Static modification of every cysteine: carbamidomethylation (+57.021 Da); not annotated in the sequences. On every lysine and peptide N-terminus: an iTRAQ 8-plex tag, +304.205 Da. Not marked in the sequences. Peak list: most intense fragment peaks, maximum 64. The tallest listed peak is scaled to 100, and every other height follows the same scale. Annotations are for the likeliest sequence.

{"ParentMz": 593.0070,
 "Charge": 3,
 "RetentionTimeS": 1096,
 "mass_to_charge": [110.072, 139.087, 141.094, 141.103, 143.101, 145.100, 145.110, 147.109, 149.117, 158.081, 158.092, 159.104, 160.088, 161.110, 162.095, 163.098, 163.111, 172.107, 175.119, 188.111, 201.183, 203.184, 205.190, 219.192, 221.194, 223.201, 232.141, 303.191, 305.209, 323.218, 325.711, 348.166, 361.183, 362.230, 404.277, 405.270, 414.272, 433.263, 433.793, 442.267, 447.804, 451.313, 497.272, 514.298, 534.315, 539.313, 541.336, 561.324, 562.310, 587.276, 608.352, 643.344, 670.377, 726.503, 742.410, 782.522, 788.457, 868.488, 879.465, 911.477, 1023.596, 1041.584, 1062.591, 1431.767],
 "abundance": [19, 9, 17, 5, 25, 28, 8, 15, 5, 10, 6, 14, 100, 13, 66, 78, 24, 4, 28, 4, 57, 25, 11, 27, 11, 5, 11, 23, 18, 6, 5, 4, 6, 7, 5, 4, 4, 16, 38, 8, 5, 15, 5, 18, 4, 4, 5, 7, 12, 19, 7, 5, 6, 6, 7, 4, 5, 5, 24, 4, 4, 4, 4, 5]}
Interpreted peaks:
y1 +R 175.119
y2 +G 232.141
y3 +E 361.183
y5 +PE 587.276
y8^2 +PVK 608.352
b1 +Q 433.263
b2 +E 562.310
y1-NH3 158.092
a1 405.270
a2 534.315
Ranked matches:
* QEPVKPEEGR	90%
Molecular formula: C63[13C]14H129N21[15N]2O24; Theoretical neutral mass: 1775.9991 Da; Mass error: +0.0 ppm; Intensity explained: 12%; Bonds covered: 6 of 9; Source protein: Transforming protein RhoA (RHOA, P61586); Location: 136-145; Protein's organism: Homo sapiens; Precursor neutral mass: 1775.999 Da; Order taken from the database: P3-K5, P6-E7

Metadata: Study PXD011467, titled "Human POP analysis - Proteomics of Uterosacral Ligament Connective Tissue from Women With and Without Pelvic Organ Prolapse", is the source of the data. Source organism: Homo sapiens. Sample details: material: uterosacral ligament connective tissue. The peptides come from proteins digested with trypsin. The instrument used was Q Exactive.